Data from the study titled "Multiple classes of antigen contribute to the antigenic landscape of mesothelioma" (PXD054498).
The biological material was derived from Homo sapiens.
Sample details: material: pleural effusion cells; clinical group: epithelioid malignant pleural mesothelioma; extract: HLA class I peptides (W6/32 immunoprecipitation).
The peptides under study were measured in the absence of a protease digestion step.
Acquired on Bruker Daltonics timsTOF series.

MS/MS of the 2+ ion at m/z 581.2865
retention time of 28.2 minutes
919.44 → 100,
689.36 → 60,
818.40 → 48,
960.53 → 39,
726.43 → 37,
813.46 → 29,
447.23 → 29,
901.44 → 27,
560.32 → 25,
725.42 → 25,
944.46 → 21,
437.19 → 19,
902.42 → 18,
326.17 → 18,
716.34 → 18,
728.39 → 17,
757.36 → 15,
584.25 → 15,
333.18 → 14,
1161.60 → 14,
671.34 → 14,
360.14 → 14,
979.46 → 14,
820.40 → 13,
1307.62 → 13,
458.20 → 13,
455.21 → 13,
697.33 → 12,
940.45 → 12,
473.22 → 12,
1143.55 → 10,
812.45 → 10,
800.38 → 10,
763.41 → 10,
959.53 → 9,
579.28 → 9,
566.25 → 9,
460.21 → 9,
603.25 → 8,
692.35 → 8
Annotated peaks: 326.17 = b3-H2O | 333.18 = y2 | 360.14 = int(TEE) | 447.23 = y3 | 455.21 = b4-H2O | 460.21 = y7 2+ | 473.22 = b4 | 560.32 = y4 | 584.25 = b5-H2O | 671.34 = y5-H2O | 689.36 = y5 | 697.33 = b6-H2O | 800.38 = y6-H2O | 818.40 = y6 | 901.44 = y7-H2O | 902.42 = y7-NH3 | 919.44 = y7 | 940.45 = b8-NH3
Shortlist: {"ELTEEINKW": 0.99}
Cleavages seen: 6 of 8; Source protein: Hyaluronan mediated motility receptor (HMMR, O75330); Organism: Homo sapiens; Neutral mass: 1160.558 Da; Order not shown by the fragments: E1-L2, K8-W9